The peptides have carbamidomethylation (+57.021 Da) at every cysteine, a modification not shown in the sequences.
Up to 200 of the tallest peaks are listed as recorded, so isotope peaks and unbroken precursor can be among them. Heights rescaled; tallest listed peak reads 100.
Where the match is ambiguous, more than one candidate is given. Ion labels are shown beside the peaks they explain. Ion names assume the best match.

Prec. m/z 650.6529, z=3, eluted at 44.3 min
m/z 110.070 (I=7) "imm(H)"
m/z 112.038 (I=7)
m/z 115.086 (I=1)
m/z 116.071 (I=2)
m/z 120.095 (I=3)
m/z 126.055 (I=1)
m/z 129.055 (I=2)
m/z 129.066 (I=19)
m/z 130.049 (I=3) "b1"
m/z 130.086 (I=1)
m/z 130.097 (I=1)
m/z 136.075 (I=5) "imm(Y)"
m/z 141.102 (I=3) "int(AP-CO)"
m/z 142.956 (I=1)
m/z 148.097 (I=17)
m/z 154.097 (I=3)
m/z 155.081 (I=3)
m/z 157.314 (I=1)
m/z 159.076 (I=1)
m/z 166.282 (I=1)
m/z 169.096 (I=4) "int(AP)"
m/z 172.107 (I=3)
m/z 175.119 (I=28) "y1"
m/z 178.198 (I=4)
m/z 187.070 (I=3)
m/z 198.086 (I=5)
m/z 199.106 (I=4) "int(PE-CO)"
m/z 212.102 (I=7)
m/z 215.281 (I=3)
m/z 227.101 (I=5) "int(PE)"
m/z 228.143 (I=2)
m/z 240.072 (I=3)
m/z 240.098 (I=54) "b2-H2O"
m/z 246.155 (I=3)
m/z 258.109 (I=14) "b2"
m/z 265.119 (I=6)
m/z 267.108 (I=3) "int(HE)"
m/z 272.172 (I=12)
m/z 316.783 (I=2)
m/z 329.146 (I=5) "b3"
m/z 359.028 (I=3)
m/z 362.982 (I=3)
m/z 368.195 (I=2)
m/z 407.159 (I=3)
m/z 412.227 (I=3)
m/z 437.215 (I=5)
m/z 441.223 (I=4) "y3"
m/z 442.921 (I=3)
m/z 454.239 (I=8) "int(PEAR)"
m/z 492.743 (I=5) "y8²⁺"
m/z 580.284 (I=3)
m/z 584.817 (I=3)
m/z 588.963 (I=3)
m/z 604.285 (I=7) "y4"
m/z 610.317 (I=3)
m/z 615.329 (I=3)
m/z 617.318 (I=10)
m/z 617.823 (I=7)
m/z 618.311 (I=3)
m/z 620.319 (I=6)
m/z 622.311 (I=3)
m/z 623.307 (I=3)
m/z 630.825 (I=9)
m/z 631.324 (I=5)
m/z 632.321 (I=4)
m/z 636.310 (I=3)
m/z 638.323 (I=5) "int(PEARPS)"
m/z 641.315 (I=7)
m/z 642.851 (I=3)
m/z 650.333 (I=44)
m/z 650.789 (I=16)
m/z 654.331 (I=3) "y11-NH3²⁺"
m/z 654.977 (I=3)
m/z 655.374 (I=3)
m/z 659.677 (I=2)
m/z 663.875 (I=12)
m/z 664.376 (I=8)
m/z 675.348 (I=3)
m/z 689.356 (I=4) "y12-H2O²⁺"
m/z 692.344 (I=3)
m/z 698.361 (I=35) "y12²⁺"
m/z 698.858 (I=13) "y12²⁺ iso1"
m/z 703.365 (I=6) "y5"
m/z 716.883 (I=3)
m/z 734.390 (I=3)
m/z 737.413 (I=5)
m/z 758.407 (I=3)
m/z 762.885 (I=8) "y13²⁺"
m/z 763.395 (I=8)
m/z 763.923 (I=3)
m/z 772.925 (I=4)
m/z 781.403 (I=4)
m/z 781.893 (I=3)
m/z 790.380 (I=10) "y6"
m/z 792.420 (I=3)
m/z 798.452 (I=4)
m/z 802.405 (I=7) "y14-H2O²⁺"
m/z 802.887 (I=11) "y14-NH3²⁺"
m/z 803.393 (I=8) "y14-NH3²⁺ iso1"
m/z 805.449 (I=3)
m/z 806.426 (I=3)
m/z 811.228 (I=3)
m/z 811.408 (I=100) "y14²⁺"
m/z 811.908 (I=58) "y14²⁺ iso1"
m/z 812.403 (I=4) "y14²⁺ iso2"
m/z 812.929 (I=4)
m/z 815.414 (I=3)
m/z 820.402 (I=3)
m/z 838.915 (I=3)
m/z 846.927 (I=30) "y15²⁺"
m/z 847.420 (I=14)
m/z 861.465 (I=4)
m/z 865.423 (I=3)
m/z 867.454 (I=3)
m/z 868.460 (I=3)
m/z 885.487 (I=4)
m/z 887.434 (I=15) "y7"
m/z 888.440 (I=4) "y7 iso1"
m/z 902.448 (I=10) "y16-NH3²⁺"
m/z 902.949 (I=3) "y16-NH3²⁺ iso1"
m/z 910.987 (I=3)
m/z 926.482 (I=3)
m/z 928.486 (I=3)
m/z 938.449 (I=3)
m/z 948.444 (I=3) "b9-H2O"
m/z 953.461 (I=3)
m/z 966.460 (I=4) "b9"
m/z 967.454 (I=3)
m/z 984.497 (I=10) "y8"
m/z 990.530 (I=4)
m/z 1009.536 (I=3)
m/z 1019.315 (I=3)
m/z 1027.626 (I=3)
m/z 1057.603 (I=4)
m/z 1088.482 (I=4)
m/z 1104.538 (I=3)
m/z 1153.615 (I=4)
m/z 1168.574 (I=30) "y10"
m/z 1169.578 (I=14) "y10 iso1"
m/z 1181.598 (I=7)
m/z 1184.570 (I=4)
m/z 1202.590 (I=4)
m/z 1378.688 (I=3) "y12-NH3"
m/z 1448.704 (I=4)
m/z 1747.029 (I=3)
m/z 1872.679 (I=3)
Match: [Acetyl]-SQAPEARPSPPSVYHER, 0.99
Modifications: acetylation on the N-terminus | Chemical formula: C84H128N26O28 | Theoretical neutral mass: 1948.9391 Da | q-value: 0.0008

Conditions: Source species: Mus musculus. Experimental condition: strain: C57BL/6; material: primary cortical neurons (embryonic, 7 days in vitro); medium: neurobasal medium with B27; extract: N-terminal peptide enrichment (TAILS); fraction: fraction 1. The sample was digested using trypsin. Instrument: LTQ Orbitrap; fragmentation: HCD.